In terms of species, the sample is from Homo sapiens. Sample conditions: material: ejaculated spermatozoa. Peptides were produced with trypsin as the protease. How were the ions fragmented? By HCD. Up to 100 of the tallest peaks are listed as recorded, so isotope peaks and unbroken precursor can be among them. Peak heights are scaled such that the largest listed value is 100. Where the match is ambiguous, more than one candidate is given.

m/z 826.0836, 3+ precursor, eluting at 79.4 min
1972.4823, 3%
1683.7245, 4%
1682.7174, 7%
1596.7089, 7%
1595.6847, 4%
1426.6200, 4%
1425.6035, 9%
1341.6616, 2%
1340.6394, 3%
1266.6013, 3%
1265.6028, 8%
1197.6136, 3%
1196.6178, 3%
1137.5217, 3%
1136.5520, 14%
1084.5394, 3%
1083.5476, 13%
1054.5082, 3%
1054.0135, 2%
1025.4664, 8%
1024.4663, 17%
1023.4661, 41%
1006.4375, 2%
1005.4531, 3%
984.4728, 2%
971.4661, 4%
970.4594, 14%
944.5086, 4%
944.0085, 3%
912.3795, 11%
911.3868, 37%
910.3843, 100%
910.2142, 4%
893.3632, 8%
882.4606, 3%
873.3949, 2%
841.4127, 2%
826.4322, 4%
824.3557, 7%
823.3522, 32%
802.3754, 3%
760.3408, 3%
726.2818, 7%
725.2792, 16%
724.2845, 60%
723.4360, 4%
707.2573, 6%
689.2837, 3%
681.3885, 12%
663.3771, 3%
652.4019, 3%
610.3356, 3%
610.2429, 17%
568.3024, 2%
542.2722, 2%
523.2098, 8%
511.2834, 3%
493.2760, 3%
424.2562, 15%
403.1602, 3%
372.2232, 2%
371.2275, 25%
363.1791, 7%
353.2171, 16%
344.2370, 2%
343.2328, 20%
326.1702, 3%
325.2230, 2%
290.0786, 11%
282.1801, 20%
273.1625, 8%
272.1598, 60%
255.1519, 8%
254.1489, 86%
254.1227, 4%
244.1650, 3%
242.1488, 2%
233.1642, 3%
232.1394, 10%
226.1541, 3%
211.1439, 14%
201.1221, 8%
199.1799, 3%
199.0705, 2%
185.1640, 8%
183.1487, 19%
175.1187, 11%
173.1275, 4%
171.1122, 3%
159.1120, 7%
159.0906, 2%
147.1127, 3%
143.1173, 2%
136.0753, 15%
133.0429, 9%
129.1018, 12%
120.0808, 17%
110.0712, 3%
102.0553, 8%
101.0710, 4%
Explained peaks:
175.1187	y(1) +R
232.1394	y(2) +G
363.1791	y(3) +M
523.2098	y(4) +C[Carbamidomethyl]
610.2429	y(5) +S
724.2845	y(6) +N
823.3522	y(7) +V
910.3843	y(8) +S
1023.4661	y(9) +L
1136.5520	y(10) +L
1265.6028	y(11) +E
272.1598	b(3) +ASI
371.2275	b(4) +V
652.4019	b(7) +PLA
723.4360	b(8) +A
707.2573	y(6)-NH3
893.3632	y(8)-NH3
1005.4531	y(9)-H2O
1006.4375	y(9)-NH3
254.1489	b(3)-H2O
353.2171	b(4)-H2O
244.1650	a(3)
343.2328	a(4)
143.1173	int. GL-CO
171.1122	int. GL
173.1275	int. SI-CO
183.1487	int. PL-CO
201.1221	int. SI
211.1439	int. PL
282.1801	int. PLA
290.0786	int. C[Carbamidomethyl]E
403.1602	int. LC[Carbamidomethyl]E
424.2562	int. PLAAA
511.2834	int. PLAAAS
102.0553	imm. E
133.0429	imm. C(cam)
255.1519	b(3)-H2O isotope
273.1625	b(3) isotope
344.2370	a(4) isotope
824.3557	y(7) isotope
911.3868	y(8) isotope
1024.4663	y(9) isotope
1025.4664	y(9) 2nd isotope
1266.6013	y(11) isotope
Call: ASIVPLAAASGLC[Carbamidomethyl]ELLSVNSC[Carbamidomethyl]MGR
Confidence: 99%
PTMs: carbamidomethylation on C13 and carbamidomethylation on C21
Protein: Maestro heat-like repeat-containing protein family member 7 (MROH7, Q68CQ1)
Residues: 834-857
Protein's organism: Homo sapiens
Observed mass: 2475.229 Da
Residues the ladder does not order: A1-I3, P5-A7, A9-C13